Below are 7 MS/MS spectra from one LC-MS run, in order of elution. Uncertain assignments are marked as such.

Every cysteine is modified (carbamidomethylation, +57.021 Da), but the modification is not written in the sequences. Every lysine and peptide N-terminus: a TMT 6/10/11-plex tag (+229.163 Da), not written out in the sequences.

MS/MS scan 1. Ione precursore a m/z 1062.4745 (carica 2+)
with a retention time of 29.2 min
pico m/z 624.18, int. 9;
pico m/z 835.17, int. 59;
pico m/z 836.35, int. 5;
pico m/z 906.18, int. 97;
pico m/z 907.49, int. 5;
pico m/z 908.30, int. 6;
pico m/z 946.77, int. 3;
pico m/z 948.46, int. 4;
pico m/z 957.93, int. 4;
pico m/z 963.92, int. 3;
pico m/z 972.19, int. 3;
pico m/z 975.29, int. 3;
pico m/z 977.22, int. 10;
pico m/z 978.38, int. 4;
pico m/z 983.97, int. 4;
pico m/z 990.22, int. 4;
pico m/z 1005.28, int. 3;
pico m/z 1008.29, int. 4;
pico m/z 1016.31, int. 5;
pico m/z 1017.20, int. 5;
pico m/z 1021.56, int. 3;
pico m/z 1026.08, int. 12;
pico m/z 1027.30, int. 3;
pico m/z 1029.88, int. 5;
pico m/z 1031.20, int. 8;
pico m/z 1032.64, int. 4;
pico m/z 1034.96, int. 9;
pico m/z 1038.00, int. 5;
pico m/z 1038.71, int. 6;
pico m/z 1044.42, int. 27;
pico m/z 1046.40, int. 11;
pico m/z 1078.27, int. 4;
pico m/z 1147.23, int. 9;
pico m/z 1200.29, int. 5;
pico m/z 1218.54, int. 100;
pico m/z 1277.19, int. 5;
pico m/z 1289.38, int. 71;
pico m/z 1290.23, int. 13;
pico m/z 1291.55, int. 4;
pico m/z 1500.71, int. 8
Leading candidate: DSGAASEQATAAPNPCSSSS
Certainty: 0.90
Other contenders: none in contention
Labelled peaks: 624.18 y6, 835.17 y8, 836.35 y8 iso1, 906.18 y9, 975.29 b8, 977.22 y10, 978.38 y10 iso1, 1046.40 b9, 1078.27 y11, 1147.23 b10, 1200.29 b11-H2O, 1218.54 b11, 1289.38 b12, 1290.23 b12 iso1, 1500.71 b14

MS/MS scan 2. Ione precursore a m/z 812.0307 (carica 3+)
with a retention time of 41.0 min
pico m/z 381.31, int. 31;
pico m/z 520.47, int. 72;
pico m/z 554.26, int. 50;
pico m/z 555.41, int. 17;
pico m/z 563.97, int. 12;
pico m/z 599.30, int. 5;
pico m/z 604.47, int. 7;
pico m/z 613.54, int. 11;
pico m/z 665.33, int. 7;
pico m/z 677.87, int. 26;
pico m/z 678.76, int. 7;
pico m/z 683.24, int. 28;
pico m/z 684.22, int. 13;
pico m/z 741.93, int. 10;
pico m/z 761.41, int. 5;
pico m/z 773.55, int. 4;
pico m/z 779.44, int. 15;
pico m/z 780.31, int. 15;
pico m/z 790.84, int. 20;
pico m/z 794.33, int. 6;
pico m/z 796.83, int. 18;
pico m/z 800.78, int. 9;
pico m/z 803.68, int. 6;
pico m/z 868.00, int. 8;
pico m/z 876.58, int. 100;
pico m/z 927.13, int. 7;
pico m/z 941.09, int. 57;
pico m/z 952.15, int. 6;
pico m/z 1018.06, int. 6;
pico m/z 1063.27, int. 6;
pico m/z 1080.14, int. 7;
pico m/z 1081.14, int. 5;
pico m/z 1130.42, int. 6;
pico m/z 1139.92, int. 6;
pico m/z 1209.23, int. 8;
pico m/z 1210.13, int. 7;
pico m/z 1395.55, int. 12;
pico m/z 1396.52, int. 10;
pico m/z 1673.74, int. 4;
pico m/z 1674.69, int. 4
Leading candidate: MREDYDSVEQD(-18.01)GDEPGPQR
Certainty: 0.45
Other contenders: MREDYDSVEQDGD(-18.01)EPGPQR, 0.45
Labelled peaks for the leading candidate: 381.31 b4++, 520.47 b6++, 554.26 y5, 555.41 y5 iso1, 563.97 b7++, 613.54 b8++, 665.33 y6-H2O, 677.87 b9++, 683.24 y6, 684.22 y6 iso1, 741.93 b10++, 761.41 b4, 790.84 b11++, 876.58 b13++, 941.09 b14++, 952.15 y9, 1018.06 b16++, 1063.27 y10-NH3, 1080.14 y10, 1081.14 y10 iso1, 1130.42 b18++, 1209.23 y11, 1210.13 y11 iso1, 1395.55 y13, 1396.52 y13 iso1, 1673.74 y15, 1674.69 y15 iso1

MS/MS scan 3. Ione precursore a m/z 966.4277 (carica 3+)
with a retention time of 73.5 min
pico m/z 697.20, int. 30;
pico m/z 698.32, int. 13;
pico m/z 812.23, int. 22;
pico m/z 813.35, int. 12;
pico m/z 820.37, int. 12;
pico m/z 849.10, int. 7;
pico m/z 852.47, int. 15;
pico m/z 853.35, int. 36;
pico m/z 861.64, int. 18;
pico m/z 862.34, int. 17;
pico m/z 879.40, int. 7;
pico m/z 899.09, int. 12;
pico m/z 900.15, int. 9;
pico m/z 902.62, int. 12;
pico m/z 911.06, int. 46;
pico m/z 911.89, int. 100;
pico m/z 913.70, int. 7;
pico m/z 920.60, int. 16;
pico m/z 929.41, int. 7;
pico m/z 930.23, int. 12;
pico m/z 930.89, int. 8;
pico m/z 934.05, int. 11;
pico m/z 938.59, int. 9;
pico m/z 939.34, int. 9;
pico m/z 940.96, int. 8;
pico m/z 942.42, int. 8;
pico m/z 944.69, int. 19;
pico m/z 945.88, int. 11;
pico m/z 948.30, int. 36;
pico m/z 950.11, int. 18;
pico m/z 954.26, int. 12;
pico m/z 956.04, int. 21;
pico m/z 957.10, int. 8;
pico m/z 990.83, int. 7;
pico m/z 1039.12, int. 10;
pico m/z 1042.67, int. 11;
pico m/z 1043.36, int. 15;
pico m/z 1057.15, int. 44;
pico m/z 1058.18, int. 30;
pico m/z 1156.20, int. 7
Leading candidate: AGEM(+15.99)ASSAQDESETTVTGSDPFYDR picked at isotope +1
Certainty: 0.90
Other contenders: none in contention
Labelled peaks: 697.20 y5, 698.32 y5 iso1, 812.23 y6, 813.35 y6 iso1, 820.37 b14++, 852.47 y15++, 899.09 y7, 911.06 b16-H2O++, 950.11 b8, 956.04 y8, 957.10 y8 iso1, 1039.12 y9-H2O, 1042.67 b19++, 1057.15 y9, 1058.18 y9 iso1, 1156.20 y10

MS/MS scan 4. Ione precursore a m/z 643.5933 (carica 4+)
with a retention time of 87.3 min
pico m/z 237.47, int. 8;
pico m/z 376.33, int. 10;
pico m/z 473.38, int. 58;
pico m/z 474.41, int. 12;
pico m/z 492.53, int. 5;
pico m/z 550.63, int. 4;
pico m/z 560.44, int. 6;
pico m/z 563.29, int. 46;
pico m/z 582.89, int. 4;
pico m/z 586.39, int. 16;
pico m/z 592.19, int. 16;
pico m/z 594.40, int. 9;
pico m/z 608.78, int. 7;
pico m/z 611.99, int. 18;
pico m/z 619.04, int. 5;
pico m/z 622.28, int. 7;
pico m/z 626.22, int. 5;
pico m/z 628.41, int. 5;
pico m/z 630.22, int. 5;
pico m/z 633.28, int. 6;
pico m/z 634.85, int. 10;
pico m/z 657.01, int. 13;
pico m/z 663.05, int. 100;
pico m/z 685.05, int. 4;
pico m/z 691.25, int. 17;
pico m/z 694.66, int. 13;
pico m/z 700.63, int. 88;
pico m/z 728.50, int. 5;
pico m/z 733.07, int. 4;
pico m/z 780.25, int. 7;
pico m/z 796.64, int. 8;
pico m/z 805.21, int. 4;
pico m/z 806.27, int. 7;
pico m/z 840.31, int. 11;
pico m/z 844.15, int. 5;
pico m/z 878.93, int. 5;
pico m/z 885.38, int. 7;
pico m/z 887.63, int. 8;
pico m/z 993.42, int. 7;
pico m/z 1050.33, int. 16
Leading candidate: NECFLSHKD(-18.01)DSPDLPK
Certainty: 0.35
Other contenders: NECFLSHKDD(-18.01)SPDLPK, 0.35; NECFLS(-18.01)HKDDSPDLPK, 0.10
Labelled peaks for the leading candidate: 237.47 y2++ or b2++, 376.33 y1, 473.38 y2, 474.41 y2 iso1, 560.44 y11+++, 563.29 b10+++, 586.39 y3, 592.19 b11+++ or y12-H2O+++, 633.28 b3, 663.05 b13+++, 700.63 y14+++ or b14+++, 780.25 b4, 796.64 y10++, 840.31 y11++, 844.15 b10++, 885.38 y6, 993.42 b13++, 1050.33 y14++ or b14++

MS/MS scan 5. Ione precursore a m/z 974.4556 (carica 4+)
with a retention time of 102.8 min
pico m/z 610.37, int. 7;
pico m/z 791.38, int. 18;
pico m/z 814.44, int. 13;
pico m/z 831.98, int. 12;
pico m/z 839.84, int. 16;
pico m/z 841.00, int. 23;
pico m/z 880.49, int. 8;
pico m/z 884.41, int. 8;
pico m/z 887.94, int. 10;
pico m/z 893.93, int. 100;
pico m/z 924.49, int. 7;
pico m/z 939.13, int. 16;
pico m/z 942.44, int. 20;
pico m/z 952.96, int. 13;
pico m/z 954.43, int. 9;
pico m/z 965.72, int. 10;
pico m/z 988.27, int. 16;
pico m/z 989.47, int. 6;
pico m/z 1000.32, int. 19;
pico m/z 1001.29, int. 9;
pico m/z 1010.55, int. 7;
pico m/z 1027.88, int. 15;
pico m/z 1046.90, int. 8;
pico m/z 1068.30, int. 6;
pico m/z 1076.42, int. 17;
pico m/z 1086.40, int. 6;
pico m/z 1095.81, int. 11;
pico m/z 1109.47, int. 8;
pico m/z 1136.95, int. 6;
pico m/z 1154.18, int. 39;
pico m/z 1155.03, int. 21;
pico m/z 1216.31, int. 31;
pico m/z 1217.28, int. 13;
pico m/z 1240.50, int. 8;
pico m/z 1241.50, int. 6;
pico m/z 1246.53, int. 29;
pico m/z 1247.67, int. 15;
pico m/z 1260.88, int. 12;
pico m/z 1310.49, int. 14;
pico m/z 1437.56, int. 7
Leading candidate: QEEEQDLDGEKGPSSEGPEEEDGEGFSFK, carrying a sodium ion in place of a proton (+21.982 Da) at an undetermined site
Certainty: 0.40
Other contenders: none in contention
Labelled peaks: 610.37 y3, 814.44 y5, 831.98 y19+++, 839.84 y13++, 880.49 b11++, 893.93 y21+++, 988.27 b6, 989.47 b6 iso1, 1068.30 y18++, 1109.47 b16++, 1136.95 y27+++, 1216.31 b8, 1217.28 b8 iso1, 1437.56 b22++

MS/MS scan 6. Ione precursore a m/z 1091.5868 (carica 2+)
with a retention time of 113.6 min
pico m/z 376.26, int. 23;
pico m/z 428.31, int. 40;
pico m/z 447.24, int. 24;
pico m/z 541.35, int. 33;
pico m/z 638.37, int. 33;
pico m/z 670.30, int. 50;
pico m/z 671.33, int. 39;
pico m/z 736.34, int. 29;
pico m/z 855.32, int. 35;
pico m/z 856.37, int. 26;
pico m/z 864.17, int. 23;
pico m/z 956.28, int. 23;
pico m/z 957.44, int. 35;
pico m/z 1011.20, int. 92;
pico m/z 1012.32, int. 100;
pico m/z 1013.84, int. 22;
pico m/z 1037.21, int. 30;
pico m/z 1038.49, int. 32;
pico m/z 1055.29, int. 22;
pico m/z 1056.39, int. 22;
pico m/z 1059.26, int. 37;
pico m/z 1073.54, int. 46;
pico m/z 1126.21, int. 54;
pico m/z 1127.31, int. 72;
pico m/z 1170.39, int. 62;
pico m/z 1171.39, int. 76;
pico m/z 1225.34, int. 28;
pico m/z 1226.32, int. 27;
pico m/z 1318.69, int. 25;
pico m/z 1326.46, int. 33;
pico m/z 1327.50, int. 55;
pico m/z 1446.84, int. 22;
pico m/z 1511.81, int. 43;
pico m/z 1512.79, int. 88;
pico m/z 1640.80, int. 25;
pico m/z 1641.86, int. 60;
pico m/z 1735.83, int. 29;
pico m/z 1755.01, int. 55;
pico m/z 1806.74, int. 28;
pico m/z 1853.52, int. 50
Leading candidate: VVIEGQ(+0.98)TVDFQCEAK
Certainty: 0.80
Other contenders: VVIEGQTVDFQCEAK picked at isotope +1, 0.05
Labelled peaks for the leading candidate: 376.26 y1, 428.31 b2, 447.24 y2, 541.35 b3, 670.30 b4, 736.34 y4, 864.17 y5, 957.44 b7, 1011.20 y6, 1038.49 b8-H2O, 1126.21 y7, 1171.39 b9, 1225.34 y8, 1318.69 b10, 1326.46 y9, 1446.84 b11, 1512.79 y11, 1641.86 y12, 1735.83 b13, 1755.01 y13, 1806.74 b14, 1853.52 y14

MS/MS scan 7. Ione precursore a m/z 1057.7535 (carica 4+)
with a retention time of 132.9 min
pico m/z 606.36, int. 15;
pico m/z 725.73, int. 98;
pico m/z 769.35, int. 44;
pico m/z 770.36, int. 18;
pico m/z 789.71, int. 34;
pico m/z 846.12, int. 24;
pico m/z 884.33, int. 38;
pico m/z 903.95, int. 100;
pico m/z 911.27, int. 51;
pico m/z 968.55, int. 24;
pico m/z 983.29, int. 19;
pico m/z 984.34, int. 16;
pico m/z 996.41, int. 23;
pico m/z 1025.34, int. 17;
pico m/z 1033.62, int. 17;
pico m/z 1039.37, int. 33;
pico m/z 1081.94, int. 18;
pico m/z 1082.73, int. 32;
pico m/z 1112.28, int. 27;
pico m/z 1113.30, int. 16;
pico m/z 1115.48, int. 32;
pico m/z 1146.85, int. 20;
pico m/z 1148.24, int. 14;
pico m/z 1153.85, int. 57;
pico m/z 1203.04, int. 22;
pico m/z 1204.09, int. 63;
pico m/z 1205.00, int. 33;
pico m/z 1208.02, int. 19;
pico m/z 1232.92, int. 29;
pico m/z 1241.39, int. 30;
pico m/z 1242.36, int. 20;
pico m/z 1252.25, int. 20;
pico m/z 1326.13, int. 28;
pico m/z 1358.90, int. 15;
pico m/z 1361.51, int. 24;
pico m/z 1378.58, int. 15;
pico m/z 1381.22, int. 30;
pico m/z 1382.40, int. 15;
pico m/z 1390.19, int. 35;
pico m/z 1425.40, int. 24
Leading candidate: EDNLKEFDQLDQENDDGWAGAHEEVDYTEK picked at isotope +1
Certainty: 0.65
Other contenders: EDN(+0.98)LKEFDQLDQENDDGWAGAHEEVDYTEK, 0.20
Labelled peaks for the leading candidate: 606.36 y3, 725.73 b8++ or y10++, 769.35 y4, 770.36 y4 iso1, 789.71 b9++ or y12++, 846.12 b10++, 884.33 y5, 968.55 y15++, 983.29 y6, 1039.37 b23+++, 1082.73 y17++, 1112.28 y7, 1113.30 y7 iso1, 1115.48 b25+++, 1146.85 b15++, 1204.09 b16++, 1208.02 b27+++ or y27-H2O+++, 1232.92 b17++, 1241.39 y8, 1242.36 y8 iso1, 1361.51 y9-NH3 or b19++, 1378.58 y9, 1425.40 b21++

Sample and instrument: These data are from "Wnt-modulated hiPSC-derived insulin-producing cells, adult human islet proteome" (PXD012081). In terms of species, the sample is from Homo sapiens. Sample conditions: run type: fraction series; material: hiPSC-derived pancreatic endocrine cells and adult pancreatic islets (mixed in TMT pool); extract: basic pH reversed-phase peptide fraction. Enzyme: trypsin. Instrument: Orbitrap Fusion (fragmentation by CID). Low-resolution MS/MS; allow 0.5 m/z on fragment masses.